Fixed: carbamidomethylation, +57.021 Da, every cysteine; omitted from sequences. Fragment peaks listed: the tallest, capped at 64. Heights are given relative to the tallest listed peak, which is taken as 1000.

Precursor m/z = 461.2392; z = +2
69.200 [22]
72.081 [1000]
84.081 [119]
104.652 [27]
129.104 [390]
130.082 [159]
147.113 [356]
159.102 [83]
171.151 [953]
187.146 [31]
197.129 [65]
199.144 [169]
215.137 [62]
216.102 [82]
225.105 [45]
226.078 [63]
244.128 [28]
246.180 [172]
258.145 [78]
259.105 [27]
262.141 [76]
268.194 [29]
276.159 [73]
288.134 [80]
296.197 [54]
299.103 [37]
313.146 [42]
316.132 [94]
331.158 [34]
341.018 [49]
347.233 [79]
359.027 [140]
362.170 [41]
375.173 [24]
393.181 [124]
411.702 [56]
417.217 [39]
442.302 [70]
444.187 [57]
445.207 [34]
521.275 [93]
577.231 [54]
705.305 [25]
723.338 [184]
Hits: {"VVSDKMDK": "99%"}
Modified residues: none | Elemental formula: C38H68N10O14S | Monoisotopic mass: 920.4637 Da | Precursor mass error: +0.1 ppm | Bonds covered: 6 of 7 | Species: Streptococcus pneumoniae
Matched peaks: {"72.081": "V immonium", "84.081": "K-NH3 immonium", "147.113": "y1", "171.151": "a2", "199.144": "b2", "244.128": "y2-H2O", "262.141": "y2", "362.170": "y6 2+", "375.173": "y3-H2O", "393.181": "y3", "411.702": "y7 2+", "521.275": "y4", "723.338": "y6"}

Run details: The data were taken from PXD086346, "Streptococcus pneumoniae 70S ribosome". The biological material was derived from Streptococcus pneumoniae TIGR4. Experimental condition: strain: TIGR4; material: purified 70S ribosome; extract: in-gel trypsin digest, three gel slices. Protease for the digest: trypsin. The instrument in this experiment was Q Exactive HF.